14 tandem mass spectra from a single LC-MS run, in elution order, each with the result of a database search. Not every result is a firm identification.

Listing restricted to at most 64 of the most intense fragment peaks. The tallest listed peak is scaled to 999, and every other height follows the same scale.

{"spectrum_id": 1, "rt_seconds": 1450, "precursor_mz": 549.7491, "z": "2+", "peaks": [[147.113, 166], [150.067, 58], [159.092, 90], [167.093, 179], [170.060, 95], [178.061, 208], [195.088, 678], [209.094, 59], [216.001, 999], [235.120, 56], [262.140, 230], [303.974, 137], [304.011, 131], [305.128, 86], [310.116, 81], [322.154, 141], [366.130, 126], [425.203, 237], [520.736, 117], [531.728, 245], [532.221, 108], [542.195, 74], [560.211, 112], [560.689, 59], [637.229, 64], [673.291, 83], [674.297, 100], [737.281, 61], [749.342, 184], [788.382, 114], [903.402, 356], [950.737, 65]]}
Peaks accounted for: y1 +K = 147.113, y2 +D = 262.140, y3 +Y = 425.203, y6 +SYI = 788.382, y7 +D = 903.402, y8^2+ +H = 520.736, b2 +GH = 195.088, b3 +D = 310.116, b5 +SY = 560.211, b6 +I = 673.291, b5-H2O = 542.195, a2 = 167.093, internal-DSY = 366.130, b6 13C = 674.297
Putative peptide: GHDSYIYDK via the M+1 peak, near certain, 99%
Calculated monoisotopic mass: 1096.4825 Da

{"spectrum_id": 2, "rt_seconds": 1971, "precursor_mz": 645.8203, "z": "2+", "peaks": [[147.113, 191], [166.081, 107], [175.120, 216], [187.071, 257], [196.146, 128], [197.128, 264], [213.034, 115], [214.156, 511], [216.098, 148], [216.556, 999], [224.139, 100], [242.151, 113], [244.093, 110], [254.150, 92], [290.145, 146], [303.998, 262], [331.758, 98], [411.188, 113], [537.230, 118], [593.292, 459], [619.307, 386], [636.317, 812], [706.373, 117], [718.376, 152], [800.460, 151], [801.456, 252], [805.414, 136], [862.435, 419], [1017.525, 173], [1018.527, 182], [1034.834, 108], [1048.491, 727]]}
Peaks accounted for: y1 +R = 175.120, y2 +D = 290.145, y5 +TVE = 619.307, y6 +V = 718.376, y7 +S = 805.414, y8 +G = 862.435, y10 +GE = 1048.491, b2 +QI = 242.151, b2-H2O = 224.139, b4-NH3 = 411.188, a2 = 214.156, p-H2O^2+ = 636.317, internal-GE = 187.071, internal-GEG = 244.093
Putative peptide: QIGEGSVTVEDR via the M+1 peak, near certain, 99%
Calculated monoisotopic mass: 1288.6259 Da

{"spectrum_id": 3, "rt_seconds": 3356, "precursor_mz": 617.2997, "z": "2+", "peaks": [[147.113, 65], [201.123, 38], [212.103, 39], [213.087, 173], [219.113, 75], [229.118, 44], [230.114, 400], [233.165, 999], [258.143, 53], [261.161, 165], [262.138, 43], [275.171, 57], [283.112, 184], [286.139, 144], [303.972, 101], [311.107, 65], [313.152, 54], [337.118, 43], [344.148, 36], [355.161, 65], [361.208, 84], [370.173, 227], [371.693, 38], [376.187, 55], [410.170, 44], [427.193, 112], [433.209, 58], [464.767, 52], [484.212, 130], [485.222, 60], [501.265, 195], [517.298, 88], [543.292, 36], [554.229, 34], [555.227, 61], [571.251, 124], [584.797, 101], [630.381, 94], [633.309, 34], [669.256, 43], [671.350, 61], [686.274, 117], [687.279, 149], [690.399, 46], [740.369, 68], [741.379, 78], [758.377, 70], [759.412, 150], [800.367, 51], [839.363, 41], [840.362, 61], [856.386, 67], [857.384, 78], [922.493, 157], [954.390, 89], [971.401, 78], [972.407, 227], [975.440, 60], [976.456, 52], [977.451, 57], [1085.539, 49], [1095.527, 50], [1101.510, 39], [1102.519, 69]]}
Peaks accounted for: y1 +K = 147.113, y2 +D = 262.138, y3 +V = 361.208, y5 +GV = 517.298, y6 +L = 630.381, y7 +E = 759.412, y8 +Y = 922.493, y9 +Y = 1085.539, b2 +M(+15.99)Y = 311.107, b3-CH4SO = 410.170, a2 = 283.112, p-CH4SO^2+ = 584.797
Putative peptide: M(+15.99)YYELGVVDK via the M+1 peak, near certain, 99%
Calculated monoisotopic mass: 1231.5795 Da

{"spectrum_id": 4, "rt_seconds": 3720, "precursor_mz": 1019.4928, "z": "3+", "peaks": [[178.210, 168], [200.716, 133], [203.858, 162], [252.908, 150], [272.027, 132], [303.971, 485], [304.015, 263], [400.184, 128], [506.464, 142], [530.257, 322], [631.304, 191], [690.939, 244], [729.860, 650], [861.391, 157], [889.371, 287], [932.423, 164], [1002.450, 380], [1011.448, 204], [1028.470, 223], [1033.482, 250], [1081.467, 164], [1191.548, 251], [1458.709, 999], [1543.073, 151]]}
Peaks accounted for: y4 = 530.257, y5 +T = 631.304, y7 +ET = 861.391, y8 +A = 932.423, y9 +T = 1033.482, y11 +SA = 1191.548, y14 +PGL = 1458.709, y14^2+ = 729.860, b11 = 1028.470, b11-NH3 = 1011.448, internal-PSSQ = 400.184
Putative peptide: QAQNASSNGAVGPSSQIPGLSATAETTPEER via the M+1 peak, very likely, 90%
Calculated monoisotopic mass: 3054.4490 Da

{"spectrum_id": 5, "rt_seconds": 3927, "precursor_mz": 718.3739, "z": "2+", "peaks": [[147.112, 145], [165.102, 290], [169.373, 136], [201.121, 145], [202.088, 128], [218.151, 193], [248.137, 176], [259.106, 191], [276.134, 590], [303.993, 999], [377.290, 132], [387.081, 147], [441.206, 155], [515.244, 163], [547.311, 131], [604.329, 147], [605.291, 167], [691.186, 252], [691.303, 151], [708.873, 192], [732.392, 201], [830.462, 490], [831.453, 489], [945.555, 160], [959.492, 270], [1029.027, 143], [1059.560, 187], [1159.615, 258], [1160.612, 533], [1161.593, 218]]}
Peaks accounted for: y1 +K = 147.112, y2 +A = 218.151, y5 +LTN(+0.98) = 547.311, y6 +G = 604.329, y7 +Q = 732.392, y8 +V = 831.453, y10 +DI = 1059.560, y11 +T = 1160.612, b2 +FQ = 276.134, b5 +TDI = 605.291, y2-NH3 = 201.121, b2-NH3 = 259.106, a2 = 248.137
Putative peptide: FQTDIVQGLTN(+0.98)AK, very likely, 95%
Calculated monoisotopic mass: 1434.7355 Da

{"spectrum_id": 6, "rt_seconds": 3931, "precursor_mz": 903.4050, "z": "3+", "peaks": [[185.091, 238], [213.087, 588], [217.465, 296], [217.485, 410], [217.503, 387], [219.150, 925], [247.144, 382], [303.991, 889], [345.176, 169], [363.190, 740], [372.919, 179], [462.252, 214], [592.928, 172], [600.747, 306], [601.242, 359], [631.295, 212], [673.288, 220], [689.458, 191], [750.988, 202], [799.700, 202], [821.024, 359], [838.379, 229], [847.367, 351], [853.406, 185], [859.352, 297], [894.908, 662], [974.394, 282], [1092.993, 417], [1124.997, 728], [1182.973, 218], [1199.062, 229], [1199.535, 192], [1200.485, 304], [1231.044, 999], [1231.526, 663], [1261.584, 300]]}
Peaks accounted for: y5 = 673.288, y7 +AD = 859.352, y8 +D = 974.394, y10 +PE = 1200.485, y10^2+ = 600.747, y20^2+ = 1124.997, y22^2+ +PD = 1231.044, y22^3+ = 821.024, b2 +FV = 247.144, y20-CH4SO^2+ = 1092.993, a2 = 219.150
Putative peptide: FVPDPSLLDHGQSNPEDADM(+15.99)YSTR via the M+1 peak, very likely, 90%
Calculated monoisotopic mass: 2706.1868 Da

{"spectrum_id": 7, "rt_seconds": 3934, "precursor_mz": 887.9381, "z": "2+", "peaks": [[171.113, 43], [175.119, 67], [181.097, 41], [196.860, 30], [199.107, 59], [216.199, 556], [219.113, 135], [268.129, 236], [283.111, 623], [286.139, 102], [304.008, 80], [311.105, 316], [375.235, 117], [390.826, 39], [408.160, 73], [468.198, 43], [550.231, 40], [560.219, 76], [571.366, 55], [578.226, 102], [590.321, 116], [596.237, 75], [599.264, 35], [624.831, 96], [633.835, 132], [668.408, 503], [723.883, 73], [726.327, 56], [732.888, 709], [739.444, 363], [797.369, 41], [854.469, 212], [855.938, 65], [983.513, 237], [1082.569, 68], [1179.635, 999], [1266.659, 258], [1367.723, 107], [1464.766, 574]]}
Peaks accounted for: y1 +R = 175.119, y3 +SL = 375.235, y6 +PPV = 668.408, y7 +A = 739.444, y8 +D = 854.469, y9 +E = 983.513, y10 +V = 1082.569, y11 +P = 1179.635, y11^2+ = 590.321, y12 +S = 1266.659, y12^2+ = 633.835, y13 +T = 1367.723, y14 +P = 1464.766, y14^2+ = 732.888, b2 +M(+15.99)Y = 311.105, b3 +P = 408.160, b5 +TS = 596.237, y12-H2O^2+ = 624.831, y14-H2O^2+ = 723.883, b5-H2O = 578.226, a2 = 283.111, p-CH4SO^2+ = 855.938, internal-PT-CO = 171.113, internal-PT-H2O = 181.097, internal-PT = 199.107, internal-PTS-H2O = 268.129, internal-PTS = 286.139
Putative peptide: M(+15.99)YPTSPVEDAPPVSLR, likely, 75% or other, long shot, 25%

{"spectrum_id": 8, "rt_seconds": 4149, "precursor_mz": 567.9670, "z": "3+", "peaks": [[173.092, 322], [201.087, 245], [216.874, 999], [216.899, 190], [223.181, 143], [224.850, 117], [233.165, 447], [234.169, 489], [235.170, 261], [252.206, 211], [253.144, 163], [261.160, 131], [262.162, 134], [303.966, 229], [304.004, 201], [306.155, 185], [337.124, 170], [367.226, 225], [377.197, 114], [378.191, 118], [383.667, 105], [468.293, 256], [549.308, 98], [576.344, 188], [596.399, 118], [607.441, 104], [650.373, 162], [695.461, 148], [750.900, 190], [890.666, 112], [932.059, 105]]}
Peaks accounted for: y4 = 468.293, y5 +K = 596.399, y6 +V = 695.461, y10^2+ = 576.344, y13^2+ +DSF = 750.900, b2 +AE = 201.087, a2 = 173.092
Putative peptide: AEDSFEDVIVKPPVR via the M+1 peak, very likely, 90%
Calculated monoisotopic mass: 1699.8781 Da

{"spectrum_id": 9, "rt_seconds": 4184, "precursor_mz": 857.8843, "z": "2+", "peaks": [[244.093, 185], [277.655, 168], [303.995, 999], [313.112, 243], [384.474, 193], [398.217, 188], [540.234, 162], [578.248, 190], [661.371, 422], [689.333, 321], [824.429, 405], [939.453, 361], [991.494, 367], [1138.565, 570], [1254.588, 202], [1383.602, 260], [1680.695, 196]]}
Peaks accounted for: y5 = 661.371, y6 +Y = 824.429, y7 +D = 939.453, y10 +DTV = 1254.588, b3-H2O = 313.112
Putative peptide: DSQEDTVDYPFIER via the M+1 peak, very likely, 90%
Calculated monoisotopic mass: 1712.7530 Da

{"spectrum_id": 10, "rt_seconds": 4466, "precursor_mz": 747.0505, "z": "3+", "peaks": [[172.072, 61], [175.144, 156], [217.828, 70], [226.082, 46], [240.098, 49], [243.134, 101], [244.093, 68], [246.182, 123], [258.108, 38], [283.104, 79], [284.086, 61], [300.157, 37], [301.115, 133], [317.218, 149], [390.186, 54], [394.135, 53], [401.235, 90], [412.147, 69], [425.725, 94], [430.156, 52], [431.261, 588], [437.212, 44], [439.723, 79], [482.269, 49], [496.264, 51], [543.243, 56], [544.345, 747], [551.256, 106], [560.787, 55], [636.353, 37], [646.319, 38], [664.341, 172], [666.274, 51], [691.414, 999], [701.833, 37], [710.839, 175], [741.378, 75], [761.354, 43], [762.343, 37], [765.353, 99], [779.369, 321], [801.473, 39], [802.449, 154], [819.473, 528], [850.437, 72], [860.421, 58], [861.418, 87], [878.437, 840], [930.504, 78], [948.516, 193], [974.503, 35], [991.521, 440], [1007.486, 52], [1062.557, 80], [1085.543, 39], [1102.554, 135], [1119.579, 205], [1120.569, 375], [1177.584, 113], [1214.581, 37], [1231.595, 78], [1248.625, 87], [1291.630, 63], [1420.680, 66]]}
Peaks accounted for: y6 = 802.449, y7 +Q = 930.504, b3 +VAE = 300.157, b8 = 878.437, b9 +L = 991.521, b8-H2O = 860.421, b8-NH3 = 861.418, b9-NH3 = 974.503, b12-NH3 = 1291.630, a8 = 850.437, p^2+ = 1119.579
Putative peptide: VAEQISSYLTSEQQDWILK via the M+1 peak, long shot, 30% or other, likely, 70%

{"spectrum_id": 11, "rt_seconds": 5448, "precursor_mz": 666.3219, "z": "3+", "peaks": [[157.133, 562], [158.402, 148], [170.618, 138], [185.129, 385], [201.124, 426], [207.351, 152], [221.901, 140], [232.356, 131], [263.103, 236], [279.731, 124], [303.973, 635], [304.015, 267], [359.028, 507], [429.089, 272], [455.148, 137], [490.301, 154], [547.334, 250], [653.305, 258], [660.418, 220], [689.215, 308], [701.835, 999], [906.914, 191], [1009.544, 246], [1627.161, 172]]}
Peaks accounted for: y4 = 547.334, y5 +L = 660.418, y11^2+ = 653.305, y12^2+ +P = 701.835, b2 +AL = 185.129, a2 = 157.133
Putative peptide: ALFDFPGNDDEDLPFRK via the M+1 peak, very likely, 90%
Calculated monoisotopic mass: 1994.9374 Da

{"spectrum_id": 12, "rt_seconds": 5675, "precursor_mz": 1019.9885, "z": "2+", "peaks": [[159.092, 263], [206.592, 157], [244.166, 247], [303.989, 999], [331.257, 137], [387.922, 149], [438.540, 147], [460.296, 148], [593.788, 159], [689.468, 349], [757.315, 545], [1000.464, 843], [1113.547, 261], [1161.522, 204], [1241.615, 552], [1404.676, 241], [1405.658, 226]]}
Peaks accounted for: y2 +PK = 244.166, y8 = 1000.464, y9 +L = 1113.547, y11 +GA = 1241.615, y12 +Y = 1404.676, internal-PQTWED = 757.315, imm. W = 159.092
Putative peptide: GYIWNYGALPQTWEDPK via the M+1 peak, very likely, 90%
Calculated monoisotopic mass: 2036.9632 Da

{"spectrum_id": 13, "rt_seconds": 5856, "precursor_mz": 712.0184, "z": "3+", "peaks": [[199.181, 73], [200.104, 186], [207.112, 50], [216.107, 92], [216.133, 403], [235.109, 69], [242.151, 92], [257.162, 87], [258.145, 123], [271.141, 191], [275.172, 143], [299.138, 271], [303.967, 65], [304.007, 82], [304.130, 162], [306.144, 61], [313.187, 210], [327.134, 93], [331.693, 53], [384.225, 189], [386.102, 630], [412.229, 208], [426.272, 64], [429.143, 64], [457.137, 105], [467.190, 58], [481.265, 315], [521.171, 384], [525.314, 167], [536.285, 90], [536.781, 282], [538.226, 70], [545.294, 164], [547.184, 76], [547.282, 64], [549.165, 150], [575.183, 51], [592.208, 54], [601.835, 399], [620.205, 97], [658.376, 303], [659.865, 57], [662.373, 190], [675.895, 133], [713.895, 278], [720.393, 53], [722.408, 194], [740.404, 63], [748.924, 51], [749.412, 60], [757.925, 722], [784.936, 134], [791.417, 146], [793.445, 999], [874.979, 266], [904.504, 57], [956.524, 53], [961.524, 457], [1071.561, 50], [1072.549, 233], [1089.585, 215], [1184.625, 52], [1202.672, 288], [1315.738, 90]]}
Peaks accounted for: y2 +QK = 275.172, y3 +H = 412.229, y4 +L = 525.314, y5 +H = 662.373, y5^2+ = 331.693, y6 +E = 791.417, y7 +L = 904.504, y8 +G = 961.524, y8^2+ = 481.265, y9 +Q = 1089.585, y9^2+ = 545.294, y10 +I = 1202.672, y10^2+ = 601.835, y11 +I = 1315.738, y11^2+ = 658.376, y12^2+ +Q = 722.408, y13^2+ +A = 757.925, y14^2+ +A = 793.445, y15^2+ +Y = 874.979, b3 +AC(+47.98)Y = 386.102, b4 +Y = 549.165, b5 +A = 620.205, y2-H2O = 257.162, y2-NH3 = 258.145, y9-H2O = 1071.561, y9-NH3 = 1072.549, y9-H2O^2+ = 536.285, y9-NH3^2+ = 536.781, y12-NH3^2+ = 713.895, y13-H2O^2+ = 748.924, y13-NH3^2+ = 749.412, y14-NH3^2+ = 784.936, a4 = 521.171, a5 = 592.208, internal-AQ = 200.104, internal-YA-CO = 207.112, internal-YA = 235.109, internal-QI = 242.151, internal-AAQ = 271.141, internal-YY-CO = 299.138, internal-YAA = 306.144, internal-AQI = 313.187, internal-YY = 327.134, internal-AAQI = 384.225, internal-AQII = 426.272
Putative peptide: AC(+47.98)YYAAQIIQGLEHLHQK, very likely, 85% or other, long shot, 15%
Calculated monoisotopic mass: 2133.0313 Da

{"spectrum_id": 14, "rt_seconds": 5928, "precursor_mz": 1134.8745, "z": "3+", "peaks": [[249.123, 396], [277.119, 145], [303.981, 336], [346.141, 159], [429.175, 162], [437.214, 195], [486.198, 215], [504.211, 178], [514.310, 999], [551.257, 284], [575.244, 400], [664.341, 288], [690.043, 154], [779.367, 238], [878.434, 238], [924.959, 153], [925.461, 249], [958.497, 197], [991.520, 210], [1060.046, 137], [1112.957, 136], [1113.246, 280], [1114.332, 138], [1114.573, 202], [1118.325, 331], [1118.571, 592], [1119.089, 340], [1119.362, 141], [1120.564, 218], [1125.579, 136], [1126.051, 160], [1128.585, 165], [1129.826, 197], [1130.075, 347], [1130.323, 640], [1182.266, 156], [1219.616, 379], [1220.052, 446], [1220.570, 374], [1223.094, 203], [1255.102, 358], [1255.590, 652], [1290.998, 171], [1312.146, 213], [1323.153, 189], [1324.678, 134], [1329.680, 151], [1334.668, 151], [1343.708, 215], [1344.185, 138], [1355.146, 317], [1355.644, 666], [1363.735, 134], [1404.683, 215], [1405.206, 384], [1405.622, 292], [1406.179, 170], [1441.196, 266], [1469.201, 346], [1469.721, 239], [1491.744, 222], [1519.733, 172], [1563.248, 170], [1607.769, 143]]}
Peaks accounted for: y4 = 514.310, y8 = 958.497, y13 = 1491.744, y23^2+ = 1355.146, y24^2+ +V = 1404.683, b2 +EF = 277.119, y23-CH4SO^2+ = 1323.153, b3-H2O = 346.141, b5-H2O = 504.211, b6-H2O = 575.244, a2 = 249.123, y23^2+ 13C = 1355.644
Putative peptide: EFSTGAVSIAWQQEM(+15.99)IDTGLFDELSDPNRK via the M+2 peak, toss-up, 50% or EFSTGAVSIAWQ(+0.98)QEM(+15.99)IDTGLFDELSDPNRK via the M+1 peak, long shot, 20% or EFSTGAVSIAWQQ(+0.98)EM(+15.99)IDTGLFDELSDPNRK via the M+1 peak, long shot, 20%

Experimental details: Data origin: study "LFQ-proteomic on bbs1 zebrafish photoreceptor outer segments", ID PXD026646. Sample species: Danio rerio. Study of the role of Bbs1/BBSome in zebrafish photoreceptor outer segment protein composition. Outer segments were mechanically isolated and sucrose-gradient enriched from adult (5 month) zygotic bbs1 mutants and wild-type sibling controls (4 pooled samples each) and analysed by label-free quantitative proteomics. The sample: material: photoreceptor outer segments (retina); genotype: wild type sibling; time: adult, 5 months; extract: sucrose gradient enriched outer segments. Digestion of the proteins employed trypsin. MS instrument: Q Exactive HF | fragmentation: HCD.